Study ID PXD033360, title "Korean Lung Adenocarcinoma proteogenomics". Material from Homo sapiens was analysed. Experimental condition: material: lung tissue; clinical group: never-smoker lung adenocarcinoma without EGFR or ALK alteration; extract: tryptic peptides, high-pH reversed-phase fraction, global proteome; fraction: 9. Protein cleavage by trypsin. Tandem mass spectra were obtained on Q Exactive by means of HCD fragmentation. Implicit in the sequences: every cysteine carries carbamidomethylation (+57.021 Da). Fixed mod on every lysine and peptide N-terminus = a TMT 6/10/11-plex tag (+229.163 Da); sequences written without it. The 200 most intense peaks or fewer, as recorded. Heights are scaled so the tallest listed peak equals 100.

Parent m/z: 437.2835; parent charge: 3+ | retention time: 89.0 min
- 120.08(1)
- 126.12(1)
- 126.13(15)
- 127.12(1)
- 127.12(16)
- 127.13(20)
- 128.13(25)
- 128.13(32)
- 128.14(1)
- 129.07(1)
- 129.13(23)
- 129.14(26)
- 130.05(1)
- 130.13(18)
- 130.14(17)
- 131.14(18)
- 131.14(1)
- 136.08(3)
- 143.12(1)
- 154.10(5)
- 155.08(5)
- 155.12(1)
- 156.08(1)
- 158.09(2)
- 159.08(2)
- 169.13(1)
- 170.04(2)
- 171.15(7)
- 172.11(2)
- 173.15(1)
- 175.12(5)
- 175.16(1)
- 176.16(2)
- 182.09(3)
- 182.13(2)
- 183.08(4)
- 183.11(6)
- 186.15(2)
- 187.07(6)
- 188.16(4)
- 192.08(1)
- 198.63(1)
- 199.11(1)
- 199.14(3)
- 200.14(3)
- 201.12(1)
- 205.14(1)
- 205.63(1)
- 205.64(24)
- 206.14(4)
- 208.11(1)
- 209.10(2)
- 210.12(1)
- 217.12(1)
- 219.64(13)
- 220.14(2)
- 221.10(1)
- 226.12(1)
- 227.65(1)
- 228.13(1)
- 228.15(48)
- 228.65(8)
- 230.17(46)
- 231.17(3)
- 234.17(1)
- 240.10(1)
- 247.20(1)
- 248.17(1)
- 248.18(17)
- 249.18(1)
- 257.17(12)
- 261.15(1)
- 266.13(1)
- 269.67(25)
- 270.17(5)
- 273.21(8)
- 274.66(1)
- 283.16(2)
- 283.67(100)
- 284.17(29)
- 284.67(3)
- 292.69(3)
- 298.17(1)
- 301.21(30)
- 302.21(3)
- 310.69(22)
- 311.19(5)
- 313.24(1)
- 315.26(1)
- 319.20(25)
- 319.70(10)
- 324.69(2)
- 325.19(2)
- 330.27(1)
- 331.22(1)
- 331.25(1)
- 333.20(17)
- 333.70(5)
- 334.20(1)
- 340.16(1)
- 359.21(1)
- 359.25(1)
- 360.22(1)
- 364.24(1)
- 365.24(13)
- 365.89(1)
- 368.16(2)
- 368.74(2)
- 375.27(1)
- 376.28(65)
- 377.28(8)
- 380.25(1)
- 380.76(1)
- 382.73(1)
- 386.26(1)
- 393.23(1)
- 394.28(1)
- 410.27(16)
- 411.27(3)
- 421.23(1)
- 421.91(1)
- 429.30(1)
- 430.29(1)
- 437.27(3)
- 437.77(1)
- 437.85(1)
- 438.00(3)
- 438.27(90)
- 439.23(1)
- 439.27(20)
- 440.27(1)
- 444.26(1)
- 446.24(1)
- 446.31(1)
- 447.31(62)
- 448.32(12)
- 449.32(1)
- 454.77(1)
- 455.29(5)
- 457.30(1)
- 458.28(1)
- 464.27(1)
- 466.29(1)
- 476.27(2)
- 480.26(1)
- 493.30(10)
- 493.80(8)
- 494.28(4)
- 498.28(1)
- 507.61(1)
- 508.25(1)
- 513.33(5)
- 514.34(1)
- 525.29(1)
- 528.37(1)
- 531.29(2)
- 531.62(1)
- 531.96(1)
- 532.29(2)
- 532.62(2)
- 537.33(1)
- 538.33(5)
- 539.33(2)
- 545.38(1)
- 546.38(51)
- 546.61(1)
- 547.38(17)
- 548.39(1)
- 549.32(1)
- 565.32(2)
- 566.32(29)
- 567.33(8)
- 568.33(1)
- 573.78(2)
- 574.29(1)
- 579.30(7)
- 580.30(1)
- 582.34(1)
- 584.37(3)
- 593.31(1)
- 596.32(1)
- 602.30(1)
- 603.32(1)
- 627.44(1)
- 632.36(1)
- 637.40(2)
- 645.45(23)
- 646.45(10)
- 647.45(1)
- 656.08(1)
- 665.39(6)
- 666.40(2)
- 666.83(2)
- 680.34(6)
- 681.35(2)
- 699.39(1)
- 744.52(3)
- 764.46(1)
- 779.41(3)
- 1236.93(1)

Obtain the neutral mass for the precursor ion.
(m/z − 1.00728) × 3 = 1308.829 Da.

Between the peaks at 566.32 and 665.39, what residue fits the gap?
Spacing 99.07 -> valine (V), residue mass 99.07.

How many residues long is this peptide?
8 residues long.

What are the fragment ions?
376.28 = y1 +K; 447.31 = y2 +A; 546.38 = y3 +V; 645.45 = y4 +V; 744.52 = y5 +V; 301.21 = b1 +A; 219.64 = b2++ +H; 566.32 = b3 +Q; 283.67 = b3++; 665.39 = b4 +V; 333.20 = b4++; 764.46 = b5 +V; 382.73 = b5++; 359.25 = y1-NH3; 429.30 = y2-H2O; 430.29 = y2-NH3; 528.37 = y3-H2O; 627.44 = y4-H2O; 274.66 = b3-H2O++; 324.69 = b4-NH3++; 273.21 = a1; 410.27 = a2; 538.33 = a3; 637.40 = a4; 171.15 = internal-VV-CO; 199.14 = internal-VV; 200.14 = internal-QV-CO; 228.13 = internal-QV; 266.13 = internal-HQ; 230.17 = cleaved tag; 126.12 = reporter ion; 126.13 = reporter ion; 127.12 = reporter ion; 127.12 = reporter ion; 127.13 = reporter ion; 128.13 = reporter ion; 128.13 = reporter ion; 128.14 = reporter ion; 129.13 = reporter ion; 129.14 = reporter ion; 130.13 = reporter ion; 130.14 = reporter ion; 131.14 = reporter ion; 131.14 = reporter ion; 220.14 = b2++ iso1; 231.17 = cleaved tag iso1; 284.17 = b3++ iso1; 284.67 = b3++ iso2; 302.21 = b1 iso1; 333.70 = b4++ iso1; 334.20 = b4++ iso2; 377.28 = y1 iso1; 411.27 = a2 iso1; 448.32 = y2 iso1; 449.32 = y2 iso2; 539.33 = a3 iso1; 547.38 = y3 iso1; 548.39 = y3 iso2; 567.33 = b3 iso1; 568.33 = b3 iso2; 646.45 = y4 iso1; 647.45 = y4 iso2; 666.40 = b4 iso1

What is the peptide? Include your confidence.
AHQVVVAK
Confidence in the match: very strong, 99%